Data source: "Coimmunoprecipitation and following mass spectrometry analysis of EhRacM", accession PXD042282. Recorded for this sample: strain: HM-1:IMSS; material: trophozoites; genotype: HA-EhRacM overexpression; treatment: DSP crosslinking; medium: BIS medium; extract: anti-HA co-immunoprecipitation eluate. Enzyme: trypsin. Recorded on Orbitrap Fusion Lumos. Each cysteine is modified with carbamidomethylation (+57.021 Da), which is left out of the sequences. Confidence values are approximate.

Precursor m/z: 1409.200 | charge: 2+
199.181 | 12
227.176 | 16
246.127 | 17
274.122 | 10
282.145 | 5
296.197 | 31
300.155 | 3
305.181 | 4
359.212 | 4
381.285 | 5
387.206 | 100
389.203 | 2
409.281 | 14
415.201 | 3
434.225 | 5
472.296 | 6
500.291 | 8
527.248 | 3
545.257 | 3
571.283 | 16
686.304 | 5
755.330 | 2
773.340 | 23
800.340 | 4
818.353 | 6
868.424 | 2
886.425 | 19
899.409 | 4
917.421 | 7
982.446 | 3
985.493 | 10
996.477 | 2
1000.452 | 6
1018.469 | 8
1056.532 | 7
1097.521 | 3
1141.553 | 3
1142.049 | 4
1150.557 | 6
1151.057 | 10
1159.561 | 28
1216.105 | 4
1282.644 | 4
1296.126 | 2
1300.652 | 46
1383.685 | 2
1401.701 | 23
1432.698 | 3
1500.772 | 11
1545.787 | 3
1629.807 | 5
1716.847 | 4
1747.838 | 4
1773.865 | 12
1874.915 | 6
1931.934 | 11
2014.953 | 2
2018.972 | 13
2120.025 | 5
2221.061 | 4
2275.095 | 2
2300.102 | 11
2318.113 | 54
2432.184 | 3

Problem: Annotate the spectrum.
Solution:
- 305.181: y3
- 434.225: y4
- 571.283: y5
- 686.304: y6
- 773.340: y7
- 886.425: y8
- 985.493: y9
- 1056.532: y10
- 1300.652: y12
- 1401.701: y13
- 1500.772: y14
- 1629.807: y15
- 1716.847: y16
- 1773.865: y17
- 1874.915: y18
- 1931.934: y19
- 2018.972: y20
- 2120.025: y21
- 2221.061: y22
- 2318.113: y23
- 1159.561: y23^2
- 1216.105: y24^2
- 1296.126: y25^2
- 227.176: b2
- 387.206: b3
- 500.291: b4
- 755.330: y7-18
- 868.424: y8-18
- 1282.644: y12-18
- 1383.685: y13-18
- 2300.102: y23-18
- 1150.557: y23-18^2
- 1151.057: y23-17^2
- 199.181: a2
- 359.212: a3
- 472.296: a4
- 246.127: internal IC-28
- 274.122: internal IC
- 282.145: internal PTT-18
- 300.155: internal PTT
- 545.257: internal PTTSGT

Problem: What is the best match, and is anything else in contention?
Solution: LICIPTTSGTGSEVTPFAVISDHETGK
ID confidence: firm, 99%

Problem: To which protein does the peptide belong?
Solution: Aldehyde-alcohol dehydrogenase 2 (ADH2, Q24803), residues 602 to 628 (shared; other genes: 2).

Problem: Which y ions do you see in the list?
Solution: y3, y4, y5, y6, y7, y8, y9, y10, y12, y13, y14, y15, y16, y17, y18, y19, y20, y21, y22, y23, y24 and y25.